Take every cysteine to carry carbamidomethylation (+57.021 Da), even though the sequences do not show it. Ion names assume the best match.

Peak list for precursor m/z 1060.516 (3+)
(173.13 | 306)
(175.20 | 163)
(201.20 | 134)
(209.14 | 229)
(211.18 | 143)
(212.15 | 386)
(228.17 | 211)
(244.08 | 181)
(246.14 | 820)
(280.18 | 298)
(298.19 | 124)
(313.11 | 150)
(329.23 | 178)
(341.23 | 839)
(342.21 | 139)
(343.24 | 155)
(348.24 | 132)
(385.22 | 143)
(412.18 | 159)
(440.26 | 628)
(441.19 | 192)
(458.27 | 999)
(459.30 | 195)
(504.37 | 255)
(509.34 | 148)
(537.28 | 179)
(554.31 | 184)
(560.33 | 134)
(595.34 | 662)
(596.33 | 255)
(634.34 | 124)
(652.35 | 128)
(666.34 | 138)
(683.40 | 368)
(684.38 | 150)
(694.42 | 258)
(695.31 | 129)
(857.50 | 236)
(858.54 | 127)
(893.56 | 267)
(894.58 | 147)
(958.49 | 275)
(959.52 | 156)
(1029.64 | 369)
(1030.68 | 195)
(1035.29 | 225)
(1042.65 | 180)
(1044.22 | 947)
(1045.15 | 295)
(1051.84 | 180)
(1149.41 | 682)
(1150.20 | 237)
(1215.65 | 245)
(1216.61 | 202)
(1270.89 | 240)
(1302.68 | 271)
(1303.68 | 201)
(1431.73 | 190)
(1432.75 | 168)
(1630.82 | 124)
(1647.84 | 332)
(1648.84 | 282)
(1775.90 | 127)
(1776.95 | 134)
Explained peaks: 175.20 y1 +R; 246.14 y2 +A; 458.27 y4 +PD; 595.34 y5 +H; 694.42 y6 +V; 857.50 y7 +Y; 958.49 y8 +T; 1029.64 y9 +A; 1215.65 y11 +GE; 1302.68 y12 +S; 1431.73 y13 +E; 1647.84 y15 +SE; 1775.90 y16 +Q; 1044.22 y19++ +PTL; 1149.41 y21++ +PL; 1270.89 y23++ +NE; 201.20 b2 +SL; 298.19 b3 +P; 412.18 b4 +N; 228.17 y2-H2O; 343.24 y3-H2O; 440.26 y4-H2O; 1035.29 y19-H2O++; 280.18 b3-H2O; 173.13 a2; 441.19 y4-H2O 13C; 459.30 y4 13C; 596.33 y5 13C; 695.31 y6 13C; 858.54 y7 13C; 959.52 y8 13C; 1030.68 y9 13C; 1216.61 y11 13C; 1303.68 y12 13C; 1432.75 y13 13C; 1648.84 y15 13C; 1776.95 y16 13C
Putative peptide: SLPNEVNEPLPTLQSEESGEATYVHPDAR
Match confidence: very high
Also possible: none close
Modified residues: none
Elemental formula: C136H211N37O51
Calculated monoisotopic mass: 3178.5055 Da
Cleavages seen: 19 of 28
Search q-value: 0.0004
From protein: Pteridine transporter, putative (Tb10.6k15.1350, Q38A66)
Protein positions: 8-36
Organism: Trypanosoma brucei

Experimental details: Organism of origin: Trypanosoma brucei. Conditions of this sample: strain: procyclic form 29-13; material: mitochondrial extract; extract: streptavidin pulldown of biotinylated proteins; genotype: parental (no TurboID). The digestion used trypsin. MS instrument: Orbitrap Fusion Lumos | fragmentation: HCD. Fragment masses are of low resolution, good to about 0.5 m/z.